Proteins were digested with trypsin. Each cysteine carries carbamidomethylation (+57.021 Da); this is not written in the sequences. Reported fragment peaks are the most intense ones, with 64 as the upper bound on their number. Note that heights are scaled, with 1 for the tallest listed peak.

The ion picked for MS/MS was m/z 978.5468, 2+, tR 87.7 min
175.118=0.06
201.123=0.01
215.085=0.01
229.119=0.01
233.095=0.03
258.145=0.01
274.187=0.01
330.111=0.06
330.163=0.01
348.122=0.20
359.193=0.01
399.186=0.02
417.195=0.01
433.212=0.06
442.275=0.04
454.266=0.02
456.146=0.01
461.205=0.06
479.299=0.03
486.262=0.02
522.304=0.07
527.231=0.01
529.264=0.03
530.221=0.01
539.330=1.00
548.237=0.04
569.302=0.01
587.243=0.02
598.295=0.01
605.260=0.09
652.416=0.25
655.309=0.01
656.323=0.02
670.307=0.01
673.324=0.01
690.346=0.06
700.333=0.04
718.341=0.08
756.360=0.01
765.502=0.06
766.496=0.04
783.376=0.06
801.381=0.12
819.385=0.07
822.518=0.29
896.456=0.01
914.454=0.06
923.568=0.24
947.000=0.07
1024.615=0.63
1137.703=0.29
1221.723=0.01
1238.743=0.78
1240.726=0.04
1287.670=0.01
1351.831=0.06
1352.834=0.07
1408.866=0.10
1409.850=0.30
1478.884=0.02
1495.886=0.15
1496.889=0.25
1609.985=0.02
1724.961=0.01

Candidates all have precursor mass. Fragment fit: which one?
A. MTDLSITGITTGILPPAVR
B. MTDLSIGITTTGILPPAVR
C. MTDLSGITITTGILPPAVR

Option C, MTDLSGITITTGILPPAVR.

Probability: 99%
Assignments: y1 = 175.12 | int(LS) = 201.12 | b2-H2O = 215.09 | int(DL) = 229.12 | b2 = 233.10 | int(LSG) = 258.15 | y2 = 274.19 | b3-H2O = 330.11 | b3 = 348.12 | int(SGIT) = 359.19 | int(TDLS) = 417.20 | a4 = 433.21 | y4 = 442.28 | b4 = 461.21 | y5-NH3 = 522.30 | b5-H2O = 530.22 | y5 = 539.33 | b5 = 548.24 | b6-H2O = 587.24 | b6 = 605.26 | y6 = 652.42 | a7 = 690.35 | b7-H2O = 700.33 | b7 = 718.34 | y7 = 765.50 | b8-H2O = 801.38 | b8 = 819.39 | y8 = 822.52 | b9-H2O = 914.45 | y9 = 923.57 | y10 = 1024.62 | y11 = 1137.70 | y12-NH3 = 1221.72 | y12 = 1238.74 | y13 = 1351.83 | y13 M+1 = 1352.83 | y14 = 1408.87 | y15 = 1495.89 | y15 M+1 = 1496.89